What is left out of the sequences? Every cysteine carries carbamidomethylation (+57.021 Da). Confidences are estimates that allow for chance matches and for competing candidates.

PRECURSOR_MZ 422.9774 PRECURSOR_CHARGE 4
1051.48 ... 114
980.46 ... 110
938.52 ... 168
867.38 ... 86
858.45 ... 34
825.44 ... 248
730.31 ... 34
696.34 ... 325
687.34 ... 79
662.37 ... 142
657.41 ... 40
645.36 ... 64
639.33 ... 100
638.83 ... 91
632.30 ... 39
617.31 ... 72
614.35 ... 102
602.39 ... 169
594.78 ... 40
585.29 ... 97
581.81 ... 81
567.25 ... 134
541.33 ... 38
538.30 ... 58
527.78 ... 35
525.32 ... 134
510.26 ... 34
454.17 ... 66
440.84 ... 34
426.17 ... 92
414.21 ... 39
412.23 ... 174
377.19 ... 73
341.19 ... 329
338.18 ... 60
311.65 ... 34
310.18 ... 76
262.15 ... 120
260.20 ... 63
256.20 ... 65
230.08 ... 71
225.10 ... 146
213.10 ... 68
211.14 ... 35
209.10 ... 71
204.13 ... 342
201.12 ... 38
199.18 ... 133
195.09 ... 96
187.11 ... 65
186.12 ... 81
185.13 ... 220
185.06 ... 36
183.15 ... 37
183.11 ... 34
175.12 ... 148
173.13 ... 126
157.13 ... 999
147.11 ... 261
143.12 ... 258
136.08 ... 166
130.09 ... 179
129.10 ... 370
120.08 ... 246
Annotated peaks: 147.11 y(1) | 204.13 y(2) | 341.19 y(3) | 412.23 y(4) | 525.32 y(5) | 662.37 y(6) | 825.44 y(7) | 938.52 y(8) | 538.30 y(9) 2+ | 581.81 y(10) 2+ | 638.83 y(11) 2+ | 696.34 y(12) 2+ | 185.13 b(2) | 639.33 b(11) 2+ | 129.10 y(1)-H2O | 130.09 y(1)-NH3 | 186.12 y(2)-H2O | 187.11 y(2)-NH3 | 687.34 y(12)-H2O 2+ | 510.26 b(5)-NH3 | 157.13 a(2) | 195.09 internal-HG | 209.10 internal-AH | 225.10 internal-SH | 230.08 internal-N[Deamidated]N | 338.18 internal-SHL | 414.21 internal-HLY | 454.17 internal-N[Deamidated]NSH | 136.08 immonium Y
Candidate: ALLN[Deamidated]NSHLYHLAHGK, moderate; else ALLNN[Deamidated]SHLYHLAHGK, very weak
Observed mass: 1687.880 Da

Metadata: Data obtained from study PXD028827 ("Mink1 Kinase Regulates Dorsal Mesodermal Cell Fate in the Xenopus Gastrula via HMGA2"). Species of origin: Xenopus tropicalis. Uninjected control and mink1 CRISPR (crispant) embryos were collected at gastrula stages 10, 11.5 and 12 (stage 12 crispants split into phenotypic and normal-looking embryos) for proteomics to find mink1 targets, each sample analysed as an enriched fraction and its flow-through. The sample: material: whole embryo lysate, soluble fraction; genotype: mink1 crispant; treatment: Cas9 with mink1 sgRNA injection; time: stage 12. Note that the instrument was LTQ Orbitrap Elite.